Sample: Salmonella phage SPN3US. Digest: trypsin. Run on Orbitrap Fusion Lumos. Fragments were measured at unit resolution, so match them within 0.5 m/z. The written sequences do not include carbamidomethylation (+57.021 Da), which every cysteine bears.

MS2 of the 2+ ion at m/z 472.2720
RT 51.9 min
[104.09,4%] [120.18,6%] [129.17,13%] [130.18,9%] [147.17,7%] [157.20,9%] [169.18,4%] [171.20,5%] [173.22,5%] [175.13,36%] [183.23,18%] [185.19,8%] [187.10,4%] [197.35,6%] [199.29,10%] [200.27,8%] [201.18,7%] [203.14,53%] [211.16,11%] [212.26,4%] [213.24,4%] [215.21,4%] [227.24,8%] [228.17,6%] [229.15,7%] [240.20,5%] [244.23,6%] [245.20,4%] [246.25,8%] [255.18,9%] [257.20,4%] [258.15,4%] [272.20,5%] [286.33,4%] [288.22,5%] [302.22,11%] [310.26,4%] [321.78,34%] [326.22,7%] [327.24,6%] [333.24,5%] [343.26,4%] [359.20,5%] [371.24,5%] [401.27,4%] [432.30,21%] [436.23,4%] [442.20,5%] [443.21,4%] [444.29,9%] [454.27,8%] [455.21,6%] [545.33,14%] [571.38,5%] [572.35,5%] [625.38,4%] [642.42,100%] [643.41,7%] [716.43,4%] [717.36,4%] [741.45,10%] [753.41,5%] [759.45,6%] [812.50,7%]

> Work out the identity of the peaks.
246.25 -> y2, 333.24 -> y3, 432.30 -> y4, 545.33 -> y5, 642.42 -> y6, 321.78 -> y6 2+, 741.45 -> y7, 812.50 -> y8, 203.14 -> b2, 302.22 -> b3, 157.20 -> y1-H2O, 229.15 -> y2-NH3, 625.38 -> y6-NH3, 185.19 -> b2-H2O, 175.13 -> y1 or a2, 643.41 -> y6 13C

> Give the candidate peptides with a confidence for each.
MAVPLVSAR
Probability correct: 0.99
Other contenders: none

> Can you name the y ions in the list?
y2, y3, y4, y5, y6, y7 and y8.

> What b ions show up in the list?
b2 and b3.